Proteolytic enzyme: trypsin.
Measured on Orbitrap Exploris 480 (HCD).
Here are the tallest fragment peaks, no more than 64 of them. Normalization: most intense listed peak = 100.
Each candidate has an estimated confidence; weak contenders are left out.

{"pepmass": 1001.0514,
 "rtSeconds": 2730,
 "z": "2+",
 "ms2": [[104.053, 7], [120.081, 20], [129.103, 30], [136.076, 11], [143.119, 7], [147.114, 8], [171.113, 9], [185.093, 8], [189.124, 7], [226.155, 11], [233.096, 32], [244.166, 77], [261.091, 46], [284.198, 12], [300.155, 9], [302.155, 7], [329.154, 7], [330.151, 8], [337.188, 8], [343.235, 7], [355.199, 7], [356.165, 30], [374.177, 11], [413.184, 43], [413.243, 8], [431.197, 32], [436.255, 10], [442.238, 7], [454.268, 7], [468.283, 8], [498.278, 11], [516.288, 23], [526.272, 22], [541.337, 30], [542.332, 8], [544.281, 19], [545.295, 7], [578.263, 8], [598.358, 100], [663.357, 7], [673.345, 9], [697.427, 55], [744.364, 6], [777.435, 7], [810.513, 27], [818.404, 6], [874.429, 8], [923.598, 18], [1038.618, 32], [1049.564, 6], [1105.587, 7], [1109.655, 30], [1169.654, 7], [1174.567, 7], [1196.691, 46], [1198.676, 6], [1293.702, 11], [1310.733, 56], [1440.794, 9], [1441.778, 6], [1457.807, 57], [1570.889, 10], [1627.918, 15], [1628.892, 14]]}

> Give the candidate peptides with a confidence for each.
1) EMLGLFNSADLIVGPTVPK	fairly confident

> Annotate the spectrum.
147.114 y1 | 244.166 y2 | 343.235 y3 | 541.337 y5 | 598.358 y6 | 697.427 y7 | 810.513 y8 | 923.598 y9 | 1038.618 y10 | 1109.655 y11 | 1196.691 y12 | 1310.733 y13 | 1457.807 y14 | 1570.889 y15 | 1627.918 y16 | 261.091 b2 | 374.177 b3 | 431.197 b4 | 544.281 b5 | 129.103 y1-H2O | 226.155 y2-H2O | 1293.702 y13-NH3 | 1440.794 y14-NH3 | 777.435 y15-NH3^2 | 356.165 b3-H2O | 413.184 b4-H2O | 526.272 b5-H2O | 673.345 b6-H2O | 233.096 a2 | 516.288 a5 | 143.119 internal LG-CO | 171.113 internal LG | 284.198 internal LGL | 300.155 internal ADL | 302.155 internal MLG | 355.199 internal VGPT | 413.243 internal ADLI | 104.053 Imm-M | 120.081 Imm-F

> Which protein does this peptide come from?
Glutamyl-tRNA(Gln) amidotransferase subunit A (gatA, Q6LX43, Methanococcus maripaludis), residues 344 to 362.